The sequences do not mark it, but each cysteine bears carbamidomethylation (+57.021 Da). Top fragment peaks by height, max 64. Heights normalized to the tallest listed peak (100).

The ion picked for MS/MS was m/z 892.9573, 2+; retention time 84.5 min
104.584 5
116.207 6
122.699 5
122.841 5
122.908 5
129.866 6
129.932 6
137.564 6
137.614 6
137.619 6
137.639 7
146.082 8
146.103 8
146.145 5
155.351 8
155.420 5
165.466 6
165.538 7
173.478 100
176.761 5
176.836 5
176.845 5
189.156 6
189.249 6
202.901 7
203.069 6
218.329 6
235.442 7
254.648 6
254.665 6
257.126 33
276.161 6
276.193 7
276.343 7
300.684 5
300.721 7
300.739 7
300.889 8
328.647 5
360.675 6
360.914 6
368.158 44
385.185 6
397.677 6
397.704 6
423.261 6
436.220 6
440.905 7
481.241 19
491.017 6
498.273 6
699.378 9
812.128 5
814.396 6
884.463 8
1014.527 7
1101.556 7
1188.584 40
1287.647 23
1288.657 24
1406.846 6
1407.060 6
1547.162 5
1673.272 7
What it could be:
* QGAQLVSSSIDFEYIK (very strong, 99%)
Formula: C80H125N19O27 | Theoretical neutral mass: 1783.8992 Da | Matched intensity: 36% | Bond coverage: 9 of 15 | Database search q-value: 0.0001 | Protein: Cobyrinic acid a,c-diamide synthase family protein (DVU_1438, Q72C46) | Position in protein: 334-349 | Organism: Nitratidesulfovibrio vulgaris | Order not fixed by the main ion series: Q1-A3, S9-I10, F12-E13, Y14-K16
Identified fragments:
368.16,b4-NH3
1188.58,y10
257.13,b3
1288.66,y11 13C
1287.65,y11
481.24,b5-NH3
699.38,y5
1101.56,y9
1014.53,y8
385.19,b4
423.26,y3
498.27,b5
814.40,y6

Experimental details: Sample origin: Nitratidesulfovibrio vulgaris str. Hildenborough. Sample conditions: strain: Hildenborough DSM 644; material: whole cell pellet; treatment: no sulfamethoxazole; dose: 0 µM; medium: hydrogen, acetate, sulfate; time: day 31, late stationary phase; extract: tryptic digest of crude extract. The protein sample was treated with trypsin for digestion. Run on Orbitrap Fusion, fragmented with HCD.